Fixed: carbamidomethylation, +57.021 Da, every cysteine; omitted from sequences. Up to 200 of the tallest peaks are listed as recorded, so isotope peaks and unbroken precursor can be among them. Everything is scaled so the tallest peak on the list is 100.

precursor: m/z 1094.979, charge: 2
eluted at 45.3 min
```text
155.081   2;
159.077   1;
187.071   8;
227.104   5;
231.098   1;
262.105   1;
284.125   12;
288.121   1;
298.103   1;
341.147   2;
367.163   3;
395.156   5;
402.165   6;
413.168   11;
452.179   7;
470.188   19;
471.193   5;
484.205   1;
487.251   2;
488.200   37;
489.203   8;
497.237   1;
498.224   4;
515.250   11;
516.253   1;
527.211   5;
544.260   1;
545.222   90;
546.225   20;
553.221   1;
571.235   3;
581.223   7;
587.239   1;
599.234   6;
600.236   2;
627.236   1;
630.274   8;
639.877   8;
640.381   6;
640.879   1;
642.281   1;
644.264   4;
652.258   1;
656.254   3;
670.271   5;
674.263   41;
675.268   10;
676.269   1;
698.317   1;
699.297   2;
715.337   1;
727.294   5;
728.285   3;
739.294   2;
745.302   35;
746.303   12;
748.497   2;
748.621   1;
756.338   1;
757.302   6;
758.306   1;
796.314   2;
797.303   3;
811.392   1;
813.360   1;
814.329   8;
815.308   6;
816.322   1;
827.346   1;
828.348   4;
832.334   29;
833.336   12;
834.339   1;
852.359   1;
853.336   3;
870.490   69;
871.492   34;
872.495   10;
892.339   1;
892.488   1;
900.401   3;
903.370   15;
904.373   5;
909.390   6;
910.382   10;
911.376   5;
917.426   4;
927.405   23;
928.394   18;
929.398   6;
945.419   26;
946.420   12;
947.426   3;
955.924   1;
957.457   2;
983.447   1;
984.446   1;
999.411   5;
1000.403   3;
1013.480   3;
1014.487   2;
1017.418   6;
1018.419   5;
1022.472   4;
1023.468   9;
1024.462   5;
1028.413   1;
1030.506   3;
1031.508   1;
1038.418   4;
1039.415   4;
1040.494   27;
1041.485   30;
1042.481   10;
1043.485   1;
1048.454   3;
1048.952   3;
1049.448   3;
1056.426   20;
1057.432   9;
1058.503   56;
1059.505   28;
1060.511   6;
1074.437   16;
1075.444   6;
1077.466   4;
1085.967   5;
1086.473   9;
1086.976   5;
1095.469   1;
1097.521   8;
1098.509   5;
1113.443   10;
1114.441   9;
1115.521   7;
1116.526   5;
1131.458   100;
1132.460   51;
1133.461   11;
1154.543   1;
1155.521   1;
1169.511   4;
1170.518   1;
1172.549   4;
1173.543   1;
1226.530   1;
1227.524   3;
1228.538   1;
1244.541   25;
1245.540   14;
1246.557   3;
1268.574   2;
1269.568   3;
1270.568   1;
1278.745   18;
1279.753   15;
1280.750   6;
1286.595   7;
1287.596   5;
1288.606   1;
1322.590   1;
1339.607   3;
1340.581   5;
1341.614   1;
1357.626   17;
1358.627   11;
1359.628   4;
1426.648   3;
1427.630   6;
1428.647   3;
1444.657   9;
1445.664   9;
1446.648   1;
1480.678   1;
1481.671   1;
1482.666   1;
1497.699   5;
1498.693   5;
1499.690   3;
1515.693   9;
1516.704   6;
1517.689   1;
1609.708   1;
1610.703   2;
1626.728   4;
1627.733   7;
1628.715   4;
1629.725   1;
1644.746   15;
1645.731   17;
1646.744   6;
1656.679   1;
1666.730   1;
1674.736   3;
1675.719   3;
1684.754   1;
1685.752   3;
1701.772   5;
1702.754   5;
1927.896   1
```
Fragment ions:
mz,ion
1131.458,y(13)
545.222,y(6)
1058.503,b(10)
1132.460,y(13) isotope
674.263,y(7)
488.200,y(5)
745.302,b(7)
1041.485,b(10)-NH3
832.334,b(8)
1059.505,b(10) isotope
1040.494,b(10)-H2O
945.419,b(9)
1244.541,y(14)
927.405,b(9)-H2O
1056.426,y(12)-H2O
546.225,y(6) isotope
470.188,y(5)-H2O
928.394,b(9)-NH3
1357.626,b(14)
1074.437,y(12)
1644.746,b(17)
903.370,y(10)
1245.540,y(14) isotope
833.336,b(8) isotope
284.125,internal EGP
946.420,b(9) isotope
746.303,b(7) isotope
515.250,b(5)
1133.461,y(13) 2nd isotope
1358.627,b(14) isotope
413.168,internal EGPE
1113.443,y(13)-H2O
1042.481,b(10)-NH3 isotope
675.268,y(7) isotope
1057.432,y(12)-H2O isotope
1444.657,b(15)
1445.664,b(15) isotope
1086.473,precursor-NH3++
1515.693,b(16)
1114.441,y(13)-H2O isotope
187.071,y(2)-H2O
489.203,y(5) isotope
1097.521,b(11)-H2O
814.329,b(8)-H2O
630.274,b(6)
1115.521,b(11)
1286.595,b(13)
929.398,b(9)-NH3 isotope
1017.418,y(11)
1516.704,b(16) isotope
1075.444,y(12) isotope
1060.511,b(10) 2nd isotope
402.165,b(4)
1427.630,b(15)-NH3
815.308,b(8)-NH3
1498.693,b(16)-H2O isotope
527.211,y(6)-H2O
1287.596,b(13) isotope
904.373,y(10) isotope
227.104,internal PE
1497.699,b(16)-H2O
1085.967,precursor-H2O++
1116.526,b(11) isotope
471.193,y(5)-H2O isotope
1701.772,b(18)
727.294,b(7)-H2O
1086.976,precursor-NH3++ isotope
1018.419,y(11) isotope
999.411,y(11)-H2O
917.426,a(9)
498.224,b(5)-NH3
1172.549,b(12)
1359.628,b(14) 2nd isotope
1626.728,b(17)-H2O
1030.506,a(10)
947.426,b(9) 2nd isotope
1269.568,b(13)-NH3
1499.690,b(16)-H2O 2nd isotope
1426.648,b(15)-H2O
656.254,y(7)-H2O
1339.607,b(14)-H2O
1227.524,y(14)-NH3
1268.574,b(13)-H2O
487.251,a(5)
155.081,internal GP
341.147,internal GPEG
1031.508,a(10) isotope
497.237,b(5)-H2O
1154.543,b(12)-H2O
262.105,y(3)
1288.606,b(13) 2nd isotope
231.098,b(2)
1173.543,b(12) isotope
516.253,b(5) isotope
1270.568,b(13)-NH3 isotope
1043.485,b(10)-NH3 2nd isotope
1226.530,y(14)-H2O
834.339,b(8) 2nd isotope
159.077,internal AS
1228.538,y(14)-NH3 isotope
288.121,b(3)
676.269,y(7) 2nd isotope
1155.521,b(12)-NH3
Putative peptide: TEGNIDDSLIGGNASAEGPEGEG - 99%
PTMs: none
Formula: C87H137N25O41
Theoretical neutral mass: 2187.9404 Da
Matched intensity: 74%
Organism: Homo sapiens
Residues the ladder does not order: T1-E2, P19-E20, G21-G23

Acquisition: The sample derives from Homo sapiens. Fragment ions were generated by HCD.